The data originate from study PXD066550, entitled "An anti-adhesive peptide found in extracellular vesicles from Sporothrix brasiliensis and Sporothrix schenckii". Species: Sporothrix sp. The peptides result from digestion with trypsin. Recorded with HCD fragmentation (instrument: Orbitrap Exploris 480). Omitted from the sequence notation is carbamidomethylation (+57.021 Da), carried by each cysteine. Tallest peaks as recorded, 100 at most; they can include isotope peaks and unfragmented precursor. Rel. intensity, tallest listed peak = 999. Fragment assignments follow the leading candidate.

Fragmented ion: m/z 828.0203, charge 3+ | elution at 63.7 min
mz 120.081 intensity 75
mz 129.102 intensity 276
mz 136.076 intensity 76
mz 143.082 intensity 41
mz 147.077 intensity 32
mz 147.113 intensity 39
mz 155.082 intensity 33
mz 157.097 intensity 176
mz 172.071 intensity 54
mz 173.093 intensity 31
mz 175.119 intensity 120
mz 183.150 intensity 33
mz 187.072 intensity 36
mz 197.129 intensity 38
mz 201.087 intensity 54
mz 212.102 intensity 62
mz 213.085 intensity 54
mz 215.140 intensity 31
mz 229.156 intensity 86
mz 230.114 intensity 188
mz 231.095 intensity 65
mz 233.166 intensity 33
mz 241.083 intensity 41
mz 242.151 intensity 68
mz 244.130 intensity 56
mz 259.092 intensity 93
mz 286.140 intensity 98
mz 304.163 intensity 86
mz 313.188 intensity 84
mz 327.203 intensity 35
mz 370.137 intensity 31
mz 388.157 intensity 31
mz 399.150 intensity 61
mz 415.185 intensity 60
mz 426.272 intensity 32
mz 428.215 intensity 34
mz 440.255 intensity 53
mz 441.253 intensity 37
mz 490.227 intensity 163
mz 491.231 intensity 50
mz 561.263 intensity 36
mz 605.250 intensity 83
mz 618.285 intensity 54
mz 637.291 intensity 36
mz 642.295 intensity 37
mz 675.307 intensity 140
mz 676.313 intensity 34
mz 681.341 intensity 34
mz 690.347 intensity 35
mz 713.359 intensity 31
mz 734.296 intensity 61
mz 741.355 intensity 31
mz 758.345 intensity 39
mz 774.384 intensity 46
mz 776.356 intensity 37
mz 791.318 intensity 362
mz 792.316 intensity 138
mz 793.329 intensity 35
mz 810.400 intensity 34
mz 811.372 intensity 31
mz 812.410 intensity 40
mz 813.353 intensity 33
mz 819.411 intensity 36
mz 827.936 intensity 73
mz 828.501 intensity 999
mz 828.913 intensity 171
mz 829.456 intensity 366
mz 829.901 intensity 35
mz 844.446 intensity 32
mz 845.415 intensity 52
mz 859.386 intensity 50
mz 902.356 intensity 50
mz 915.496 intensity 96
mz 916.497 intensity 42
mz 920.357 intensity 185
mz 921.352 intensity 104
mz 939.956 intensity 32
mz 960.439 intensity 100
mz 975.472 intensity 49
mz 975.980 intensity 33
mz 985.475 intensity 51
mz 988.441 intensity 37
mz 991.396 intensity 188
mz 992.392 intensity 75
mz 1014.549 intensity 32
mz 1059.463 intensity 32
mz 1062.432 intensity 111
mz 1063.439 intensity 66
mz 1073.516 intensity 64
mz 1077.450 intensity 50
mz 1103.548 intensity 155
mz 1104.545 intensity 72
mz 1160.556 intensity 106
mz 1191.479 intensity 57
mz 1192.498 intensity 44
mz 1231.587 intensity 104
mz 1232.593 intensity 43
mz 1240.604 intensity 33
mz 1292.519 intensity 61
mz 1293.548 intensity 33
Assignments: 175.119 y1 +R, 304.163 y2 +E, 490.227 y4 +GE, 605.250 y5 +D, 734.296 y6 +E, 791.318 y7 +G, 920.357 y8 +E, 991.396 y9 +A, 1062.432 y10 +A, 1191.479 y11 +E, 1292.519 y12 +T, 157.097 b2 +GV, 286.140 b3 +E, 415.185 b4 +E, 1077.450 b10, 902.356 y8-H2O, 129.102 a2, 399.150 internal EPDG, 136.076 imm. Y, 491.231 y4 isotope, 792.316 y7 isotope, 992.392 y9 isotope, 1063.439 y10 isotope
Best hit: GVEEPDGEYTLTEAAEGEDGEER
Confidence in the match: confident
PTMs: none | Share of listed intensity explained: 33% | Observed mass: 2481.039 Da | Stretches of unproven order: G1-V2, P5-T10, G20-E21